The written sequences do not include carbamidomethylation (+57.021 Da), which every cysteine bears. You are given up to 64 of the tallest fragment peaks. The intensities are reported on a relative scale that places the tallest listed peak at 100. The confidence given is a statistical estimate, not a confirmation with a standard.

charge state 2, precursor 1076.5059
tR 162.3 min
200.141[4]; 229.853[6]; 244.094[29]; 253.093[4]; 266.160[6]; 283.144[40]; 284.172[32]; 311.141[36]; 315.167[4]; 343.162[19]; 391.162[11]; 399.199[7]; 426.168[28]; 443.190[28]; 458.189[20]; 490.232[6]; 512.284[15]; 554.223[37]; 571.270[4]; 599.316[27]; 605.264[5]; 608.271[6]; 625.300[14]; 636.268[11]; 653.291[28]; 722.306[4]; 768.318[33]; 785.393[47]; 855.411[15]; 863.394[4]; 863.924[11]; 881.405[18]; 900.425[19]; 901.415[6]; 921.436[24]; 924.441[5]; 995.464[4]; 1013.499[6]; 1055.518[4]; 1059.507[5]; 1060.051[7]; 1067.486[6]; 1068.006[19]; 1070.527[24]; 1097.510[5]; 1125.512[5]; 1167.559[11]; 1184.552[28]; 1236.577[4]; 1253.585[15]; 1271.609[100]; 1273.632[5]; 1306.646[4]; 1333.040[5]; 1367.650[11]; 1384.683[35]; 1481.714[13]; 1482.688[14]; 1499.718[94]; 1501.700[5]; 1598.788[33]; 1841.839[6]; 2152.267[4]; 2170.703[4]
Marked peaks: y11 = 1271.61; y13 = 1499.72; y6 = 785.39; a2 = 283.14; b4 = 554.22; b2 = 311.14; y12 = 1384.68; b6 = 768.32; y14 = 1598.79; y2 = 284.17; internal DQ = 244.09; y10 = 1184.55; b3 = 426.17; b5 = 653.29; y5 = 599.32; y9 = 1070.53; y16(2+) = 921.44; internal DQVD = 458.19; precursor-17(2+) = 1068.01; internal DQV = 343.16; y7 = 900.43; b7 = 881.41; y15-17(2+) = 855.41; y4 = 512.28; y11-18 = 1253.59; a5 = 625.30; y13-17 = 1482.69; y13-18 = 1481.71; internal FDQ = 391.16; y12-17 = 1367.65; y15(2+) = 863.92; b5-17 = 636.27; y10-17 = 1167.56; y3 = 399.20; internal FDQV = 490.23; y2-18 = 266.16; y16 = 1841.84; precursor-18(2+) = 1067.49; y8 = 1013.50; b7-18 = 863.39; internal DH = 253.09; internal ISN = 315.17
ID: YFDQVDISNGLDWSLDHK, probability 99%
Formula: C97H138N24O32 | Theoretical neutral mass: 2150.9909 Da | Error: +2.9 ppm | Cleavages seen: 15 of 17 | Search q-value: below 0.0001 | Taxon: Mus musculus | Stretches of unproven order: Y1-F2, H17-K18

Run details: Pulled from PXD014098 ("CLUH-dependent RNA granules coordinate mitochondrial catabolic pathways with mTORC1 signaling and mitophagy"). Sample source (organism): Mus musculus. The sample: material: primary hepatocytes; genotype: liver-specific Cluh knockout. The digesting enzyme was trypsin. Run on Q Exactive, fragmented with HCD.